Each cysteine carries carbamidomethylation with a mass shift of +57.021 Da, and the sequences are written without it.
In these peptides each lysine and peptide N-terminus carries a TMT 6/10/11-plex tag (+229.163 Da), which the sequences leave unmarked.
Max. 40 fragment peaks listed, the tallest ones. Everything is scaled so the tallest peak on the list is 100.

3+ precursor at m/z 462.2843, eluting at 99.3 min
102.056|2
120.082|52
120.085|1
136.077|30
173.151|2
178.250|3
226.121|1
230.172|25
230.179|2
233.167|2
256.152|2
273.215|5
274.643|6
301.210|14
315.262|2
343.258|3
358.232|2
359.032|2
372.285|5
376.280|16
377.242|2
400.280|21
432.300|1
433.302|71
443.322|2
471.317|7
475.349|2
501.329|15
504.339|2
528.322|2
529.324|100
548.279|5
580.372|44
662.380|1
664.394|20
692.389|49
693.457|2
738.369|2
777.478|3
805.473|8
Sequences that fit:
* AVEYLFGK (99%)
Mass error: +10.3 ppm
Matched intensity: 90%
Protein's organism: Desulfitobacterium hafniense
Residues whose order the peaks leave open: none
Identified fragments:
  102.056 Imm-E
  120.082 Imm-F
  136.077 Imm-Y
  230.172 cleaved tag
  273.215 a1
  301.210 b1
  372.285 a2
  376.280 y1
  400.280 b2
  433.302 y2
  501.329 a3
  529.324 b3
  580.372 y3
  664.394 a4
  692.389 b4
  693.457 y4
  777.478 a5
  805.473 b5

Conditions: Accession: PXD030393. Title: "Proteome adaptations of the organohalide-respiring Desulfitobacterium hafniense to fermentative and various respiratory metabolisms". Species sampled: Desulfitobacterium hafniense DCB-2. Sample details: strain: DCB-2; material: cells; extract: OFF-Gel peptide fraction; fraction: 07. Proteins were proteolysed with trypsin. MS2 spectra: HCD, acquired on Orbitrap Fusion Lumos.